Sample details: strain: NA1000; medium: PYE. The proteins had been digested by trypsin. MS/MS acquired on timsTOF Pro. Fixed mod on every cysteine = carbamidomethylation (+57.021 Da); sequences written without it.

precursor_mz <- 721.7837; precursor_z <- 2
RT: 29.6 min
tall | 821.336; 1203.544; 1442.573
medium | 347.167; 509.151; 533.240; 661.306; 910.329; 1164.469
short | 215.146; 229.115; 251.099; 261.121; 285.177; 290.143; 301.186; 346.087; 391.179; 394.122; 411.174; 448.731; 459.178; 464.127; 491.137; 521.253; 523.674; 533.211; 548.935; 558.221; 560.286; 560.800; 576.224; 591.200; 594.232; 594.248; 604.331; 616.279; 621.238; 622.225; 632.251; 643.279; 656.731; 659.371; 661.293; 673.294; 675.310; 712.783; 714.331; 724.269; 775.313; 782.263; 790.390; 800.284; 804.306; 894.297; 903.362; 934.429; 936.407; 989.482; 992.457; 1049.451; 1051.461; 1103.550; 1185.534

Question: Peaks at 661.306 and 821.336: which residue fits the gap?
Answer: Between the peaks lies a gap of 160.030, matching cysteine (C) with carbamidomethylation, for which the residue mass is 160.031.

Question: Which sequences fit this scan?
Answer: YDDDLCQWGDR
Estimated confidence: high

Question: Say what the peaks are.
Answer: 251.099 -> a2; 290.143 -> y2; 346.087 -> int(DDD); 347.167 -> y3; 394.122 -> b3; 411.174 -> y6²⁺; 491.137 -> b4-H2O; 509.151 -> b4; 533.240 -> y4; 622.225 -> b5; 661.306 -> y5; 712.783 -> prec-H2O²⁺; 782.263 -> b6; 804.306 -> y6-NH3; 821.336 -> y6; 910.329 -> b7; 934.429 -> y7; 1049.451 -> y8; 1164.469 -> y9; 1442.573 -> prec

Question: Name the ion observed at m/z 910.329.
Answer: Ion: b7. m/z: 910.329. Corresponds to the first 7 residues (YDDDLCQ), charge 1+.

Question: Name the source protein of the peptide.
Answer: DUF2199 domain-containing protein (CCNA_03290, A0A0H3CBZ4), residues 35 to 45.